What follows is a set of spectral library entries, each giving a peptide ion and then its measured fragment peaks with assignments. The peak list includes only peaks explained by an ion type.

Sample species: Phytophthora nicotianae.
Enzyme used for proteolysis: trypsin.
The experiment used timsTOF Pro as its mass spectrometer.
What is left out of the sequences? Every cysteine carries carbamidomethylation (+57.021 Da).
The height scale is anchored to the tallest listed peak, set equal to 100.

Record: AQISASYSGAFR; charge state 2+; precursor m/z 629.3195
382.211 5 b4-18
383.201 2 b4-17
450.251 3 y4
471.262 2 b5
529.769 3 y10^2
537.287 15 y5
585.289 2 y11-17^2
620.316 2 prec-18^2
620.810 5 prec-17^2
700.348 13 y6
703.361 7 b7-18
787.378 24 y7
840.410 2 y8-18
858.412 29 y8
865.421 2 b9
927.429 2 y9-18
945.451 100 y9
1058.531 36 y10
1169.559 2 y11-17
Certainty: 99%

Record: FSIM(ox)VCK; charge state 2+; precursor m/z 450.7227
235.108 1 b2
330.182 1 b3-18
489.252 2 y4-64
495.235 2 b4
553.251 10 y4
602.338 5 y5-64
666.335 18 y5
689.369 100 y6-64
735.363 3 y6-18
753.367 38 y6
900.436 5 prec
Certainty: 95%

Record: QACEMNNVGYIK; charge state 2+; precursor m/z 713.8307
343.108 26 b3-17
472.157 28 b4-17
480.287 54 y4
603.192 7 b5-17
641.274 9 y11-17^2
693.395 30 y6
716.262 8 b6-18
807.434 76 y7
930.356 25 b8-17
938.483 68 y8
1050.506 10 y9-17
1067.528 38 y9
1149.451 7 b10-18
1210.524 33 y10-17
1227.555 100 y10
1280.522 5 b11
Certainty: 99%

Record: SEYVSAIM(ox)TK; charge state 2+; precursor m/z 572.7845
217.085 3 b2
263.139 1 internal YV
362.178 1 internal IM(ox)T
377.188 2 y3-18
380.151 11 b3
395.202 2 y3
419.202 1 internal SAIM(ox)
479.218 2 b4
515.324 7 y5-64
566.246 2 b5
579.315 14 y5
602.358 12 y6-64
648.344 6 y6-18
666.355 100 y6
701.425 11 y7-64
732.351 2 b7-18
765.422 35 y7
864.492 5 y8-64
910.468 6 y8-18
928.488 67 y8
Certainty: 99%

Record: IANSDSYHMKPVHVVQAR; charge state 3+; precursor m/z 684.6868
473.284 1 y4
572.353 1 y5
623.314 2 y16^3
646.996 3 y17^3
651.370 1 y11^2
905.539 2 y8
934.469 2 y16^2
1033.626 1 y9
1551.820 4 y13
1666.856 5 y14
1753.875 4 y15
1867.930 17 y16
1938.961 9 y17
2052.044 100 prec
Certainty: 99%